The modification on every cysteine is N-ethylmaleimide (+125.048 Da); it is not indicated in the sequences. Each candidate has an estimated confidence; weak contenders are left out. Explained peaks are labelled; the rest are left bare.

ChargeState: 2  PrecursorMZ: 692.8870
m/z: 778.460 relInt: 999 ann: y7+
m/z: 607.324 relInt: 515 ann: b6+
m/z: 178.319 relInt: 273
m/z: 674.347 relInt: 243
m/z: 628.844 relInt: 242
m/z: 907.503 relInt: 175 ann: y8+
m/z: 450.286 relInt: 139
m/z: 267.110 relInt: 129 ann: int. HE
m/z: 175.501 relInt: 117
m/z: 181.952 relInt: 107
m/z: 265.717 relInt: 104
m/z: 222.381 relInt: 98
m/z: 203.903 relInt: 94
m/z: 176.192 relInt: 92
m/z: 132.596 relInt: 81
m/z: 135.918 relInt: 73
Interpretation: ALVGHEPPPRPSK
Estimated probability: 60%
Observed mass: 1383.759 Da

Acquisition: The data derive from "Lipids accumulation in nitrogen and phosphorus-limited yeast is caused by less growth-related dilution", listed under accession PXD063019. The study covers Yarrowia lipolytica and Rhodotorula toruloides. Conditions of this sample: strain: IFO0880; material: cells; method: label-free data-dependent acquisition, Orbitrap Fusion Lumos. Enzyme: trypsin. How were the ions fragmented? By HCD.